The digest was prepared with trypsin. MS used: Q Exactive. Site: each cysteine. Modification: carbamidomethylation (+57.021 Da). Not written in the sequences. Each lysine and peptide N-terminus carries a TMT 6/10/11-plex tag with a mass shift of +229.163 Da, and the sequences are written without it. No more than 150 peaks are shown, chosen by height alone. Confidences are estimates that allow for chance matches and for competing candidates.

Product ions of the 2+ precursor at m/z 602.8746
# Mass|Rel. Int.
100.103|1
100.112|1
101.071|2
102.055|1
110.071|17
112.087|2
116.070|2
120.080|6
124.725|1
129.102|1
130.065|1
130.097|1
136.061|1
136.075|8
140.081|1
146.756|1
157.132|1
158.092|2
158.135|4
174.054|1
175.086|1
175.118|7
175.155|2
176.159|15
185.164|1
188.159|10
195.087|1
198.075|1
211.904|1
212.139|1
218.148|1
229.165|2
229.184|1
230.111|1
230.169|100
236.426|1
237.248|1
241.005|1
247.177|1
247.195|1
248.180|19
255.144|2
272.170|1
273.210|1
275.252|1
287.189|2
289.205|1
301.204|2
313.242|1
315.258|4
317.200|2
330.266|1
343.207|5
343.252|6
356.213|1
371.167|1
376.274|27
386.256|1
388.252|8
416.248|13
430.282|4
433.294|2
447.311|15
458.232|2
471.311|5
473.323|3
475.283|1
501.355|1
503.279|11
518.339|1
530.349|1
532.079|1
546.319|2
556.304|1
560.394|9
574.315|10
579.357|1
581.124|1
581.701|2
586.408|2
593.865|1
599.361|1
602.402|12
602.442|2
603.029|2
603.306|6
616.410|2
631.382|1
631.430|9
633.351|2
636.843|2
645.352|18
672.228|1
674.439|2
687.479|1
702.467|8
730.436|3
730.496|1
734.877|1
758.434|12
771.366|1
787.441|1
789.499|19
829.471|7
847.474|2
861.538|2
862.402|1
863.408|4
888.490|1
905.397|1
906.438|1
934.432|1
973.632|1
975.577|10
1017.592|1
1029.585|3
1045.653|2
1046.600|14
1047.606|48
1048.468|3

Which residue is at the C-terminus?
Lysine, written K.

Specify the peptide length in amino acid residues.
The peptide is 7 residues long.

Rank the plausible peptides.
WSAALAK
Certainty: 0.99

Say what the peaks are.
- 376.274: y1 +K
- 447.311: y2 +A
- 560.394: y3 +L
- 631.430: y4 +A
- 702.467: y5 +A
- 789.499: y6 +S
- 416.248: b1 +W
- 503.279: b2 +S
- 574.315: b3 +A
- 645.352: b4 +A
- 758.434: b5 +L
- 829.471: b6 +A
- 430.282: y2-NH3
- 556.304: b3-H2O
- 388.252: a1
- 475.283: a2
- 546.319: a3
- 730.436: a5
- 593.865: parent-H2O^2
- 230.111: int SAA
- 230.169: tag ion